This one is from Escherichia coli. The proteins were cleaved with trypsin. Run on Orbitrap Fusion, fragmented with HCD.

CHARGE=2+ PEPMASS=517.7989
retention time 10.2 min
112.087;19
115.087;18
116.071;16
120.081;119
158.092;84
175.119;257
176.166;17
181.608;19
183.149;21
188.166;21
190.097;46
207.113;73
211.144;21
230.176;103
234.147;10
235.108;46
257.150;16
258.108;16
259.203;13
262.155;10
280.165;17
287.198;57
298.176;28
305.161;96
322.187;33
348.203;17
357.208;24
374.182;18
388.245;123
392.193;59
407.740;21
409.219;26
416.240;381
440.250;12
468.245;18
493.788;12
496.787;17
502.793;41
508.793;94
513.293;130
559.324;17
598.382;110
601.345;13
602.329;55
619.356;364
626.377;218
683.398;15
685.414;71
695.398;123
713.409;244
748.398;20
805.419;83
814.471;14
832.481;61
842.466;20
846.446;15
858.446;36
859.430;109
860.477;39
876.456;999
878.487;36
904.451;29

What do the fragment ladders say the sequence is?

The 2+ precursor ion, m/z 517.7989, has neutral mass 1033.583 Da.

y series read C-terminus first; origin at water plus a proton (19.018):
y1 175.119: +156.101 = R
y2 322.187: +147.068 = F
y3 409.219: +87.032 = S
y5 619.356: +210.137 = perhaps L/I + P (order unknown)
y6 748.398: +129.042 = E
The whole peptide (MH+) lies 286.19 above the last y ion, matching G with the terminal +229.16

The b-ion series, read from the N-terminus, with a start of 1.007 (one proton):
b? 416.240: +415.233 = perhaps W, or A + D, or E + G, after taking off the terminal +229.16 (order unknown)
b? 513.293: +97.053 = P
b? 626.377: +113.084 = L/I
b? 713.409: +87.032 = S
b? 860.477: +147.068 = F
From the last b ion up to MH+ less water: 156.10 = R

The matching sequence is (tmt)-GEPLSFR, which has a calculated mass of 1033.576 Da. Caveat: nothing in these steps tells L from I.

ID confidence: 99%
Marked peaks: b2 at 416.240; y5 at 619.356; y1 at 175.119; b5 at 713.409; b4 at 626.377; b3 at 513.293; a2 at 388.245; b5-H2O at 695.398; imm. F at 120.081; a4 at 598.382; y2-NH3 at 305.161; prec-H2O^2+ at 508.793; y1-NH3 at 158.092; internal SF-CO at 207.113; a5 at 685.414; a6 at 832.481; y3-NH3 at 392.193; y5-NH3 at 602.329; internal SF at 235.108; b6 at 860.477; y2 at 322.187; internal PLS at 298.176; y3 at 409.219; internal PL at 211.144; internal PL-CO at 183.149; b6-H2O at 842.466; y6 at 748.398; imm. R-NH3 at 112.087; internal PLS-H2O at 280.165; y5-H2O at 601.345